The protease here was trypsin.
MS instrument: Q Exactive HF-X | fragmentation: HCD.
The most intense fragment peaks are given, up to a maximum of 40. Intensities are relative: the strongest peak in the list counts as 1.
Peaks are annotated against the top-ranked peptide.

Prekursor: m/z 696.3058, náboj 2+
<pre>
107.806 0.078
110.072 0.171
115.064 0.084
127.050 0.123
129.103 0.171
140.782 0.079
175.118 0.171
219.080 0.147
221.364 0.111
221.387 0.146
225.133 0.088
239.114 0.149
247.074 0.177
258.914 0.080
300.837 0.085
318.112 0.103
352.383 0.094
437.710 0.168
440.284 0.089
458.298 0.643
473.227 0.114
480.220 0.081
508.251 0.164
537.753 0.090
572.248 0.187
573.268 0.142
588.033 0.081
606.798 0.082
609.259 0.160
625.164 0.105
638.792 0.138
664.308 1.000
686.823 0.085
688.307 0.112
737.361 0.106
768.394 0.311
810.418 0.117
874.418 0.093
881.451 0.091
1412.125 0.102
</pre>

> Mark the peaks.
110.072 imm(H) | 175.118 y1 | 219.080 a2 | 247.074 b2 | 318.112 b3 | 437.710 y7++ | 473.227 y8++ | 480.220 y4 | 537.753 y9++ | 573.268 y10++ | 609.259 y5 | 638.792 y11++ | 664.308 precursor-CH4SO++ | 737.361 y6 | 810.418 y7-CH4SO | 874.418 y7 | 881.451 y8-CH4SO

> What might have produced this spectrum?
DMAEAHKEAM(ox)SR
How sure: near certain

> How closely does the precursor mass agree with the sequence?
Error +0.1 ppm vs. calculated m/z 696.3057.

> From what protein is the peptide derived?
26S proteasome non-ATPase regulatory subunit 9 (PSMD9, O00233), residues 111 to 122.

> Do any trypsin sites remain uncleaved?
1: after K7.